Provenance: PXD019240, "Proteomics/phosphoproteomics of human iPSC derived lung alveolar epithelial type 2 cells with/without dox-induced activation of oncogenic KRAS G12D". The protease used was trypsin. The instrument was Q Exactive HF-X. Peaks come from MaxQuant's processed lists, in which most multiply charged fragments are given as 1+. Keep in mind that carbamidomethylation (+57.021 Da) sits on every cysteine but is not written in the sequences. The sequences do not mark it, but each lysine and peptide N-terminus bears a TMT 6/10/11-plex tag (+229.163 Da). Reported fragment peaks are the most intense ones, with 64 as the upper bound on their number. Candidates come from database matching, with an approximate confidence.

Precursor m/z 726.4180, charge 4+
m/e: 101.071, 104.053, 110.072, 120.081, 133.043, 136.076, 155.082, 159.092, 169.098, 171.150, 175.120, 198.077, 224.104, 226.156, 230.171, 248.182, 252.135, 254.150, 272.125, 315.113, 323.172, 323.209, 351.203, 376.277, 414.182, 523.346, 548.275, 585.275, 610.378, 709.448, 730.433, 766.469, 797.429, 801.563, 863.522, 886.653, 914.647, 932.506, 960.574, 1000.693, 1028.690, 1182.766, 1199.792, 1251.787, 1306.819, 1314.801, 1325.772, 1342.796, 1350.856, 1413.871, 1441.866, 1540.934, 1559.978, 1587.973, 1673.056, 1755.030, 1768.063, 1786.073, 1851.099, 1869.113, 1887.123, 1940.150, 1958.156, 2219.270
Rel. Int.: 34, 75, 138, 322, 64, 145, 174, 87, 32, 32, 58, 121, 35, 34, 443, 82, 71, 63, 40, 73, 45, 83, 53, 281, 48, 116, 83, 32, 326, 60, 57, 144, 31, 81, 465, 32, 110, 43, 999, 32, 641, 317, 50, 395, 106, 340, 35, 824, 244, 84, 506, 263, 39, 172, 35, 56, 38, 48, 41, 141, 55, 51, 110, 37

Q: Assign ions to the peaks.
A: 376.277 -> y1; 523.346 -> y2; 610.378 -> y3; 709.448 -> y4; 766.469 -> y5; 863.522 -> y6; 960.574 -> y7; 801.563 -> b3; 914.647 -> b4; 1028.690 -> b5; 1182.766 -> b7; 1342.796 -> b8; 1441.866 -> b9; 1540.934 -> b10; 1755.030 -> b12; 1325.772 -> b8-NH3; 886.653 -> a4; 1000.693 -> a5; 1314.801 -> a8; 1413.871 -> a9; 155.082 -> int PG; 252.135 -> int PPG; 254.150 -> int PGV; 272.125 -> int VDG; 315.113 -> int PGC; 351.203 -> int PPGV; 414.182 -> int PGCV; 104.053 -> imm M; 120.081 -> imm F; 133.043 -> imm C(cam); 230.171 -> tag ion

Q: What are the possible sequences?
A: KITINPGCVVVDGMPPGVSFK
Estimated probability: 0.99

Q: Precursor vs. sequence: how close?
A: Theoretical m/z = 726.4180, thus error = 0.0 ppm.